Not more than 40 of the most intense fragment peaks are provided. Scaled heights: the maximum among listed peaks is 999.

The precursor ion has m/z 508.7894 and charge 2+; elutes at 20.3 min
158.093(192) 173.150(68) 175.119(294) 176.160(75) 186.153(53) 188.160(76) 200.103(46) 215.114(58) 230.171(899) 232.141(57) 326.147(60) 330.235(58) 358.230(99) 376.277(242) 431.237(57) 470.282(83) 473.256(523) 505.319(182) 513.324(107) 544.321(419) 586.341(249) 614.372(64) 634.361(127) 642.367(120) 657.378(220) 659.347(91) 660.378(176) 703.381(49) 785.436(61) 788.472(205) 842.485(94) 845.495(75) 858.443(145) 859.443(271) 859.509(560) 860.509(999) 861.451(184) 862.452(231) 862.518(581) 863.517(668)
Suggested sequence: (+229.16)-QDLAQGR
Est. probability: 99%
Calculated monoisotopic mass: 1015.5613 Da
Mass error: +2.8 ppm
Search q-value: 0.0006
Protein match: FERM, ARHGEF and pleckstrin domain-containing protein 1 (Farp1, F8VPU2)
Protein's organism: Mus musculus
Precursor neutral mass: 1015.564 Da
Peak identities: y1-NH3 158.093, y1 175.119, y2-NH3 215.114, cleaved tag 230.171, y2 232.141, a1 330.235, b1 358.230, y4 431.237, b2 473.256, y5 544.321, b3 586.341, b4 657.378, y6 659.347, b5 785.436

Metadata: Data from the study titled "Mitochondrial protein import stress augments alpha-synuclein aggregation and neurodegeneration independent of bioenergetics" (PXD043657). The sample originates from Mus musculus. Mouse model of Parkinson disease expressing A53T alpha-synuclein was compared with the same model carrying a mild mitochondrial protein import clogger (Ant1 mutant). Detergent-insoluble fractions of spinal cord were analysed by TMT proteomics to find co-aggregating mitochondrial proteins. The sample: material: spinal cord, Triton X-100 insoluble fraction; extract: 0.5% Triton X-100 insoluble fraction. Enzyme used for proteolysis: trypsin. These spectra were measured on Orbitrap Fusion Lumos.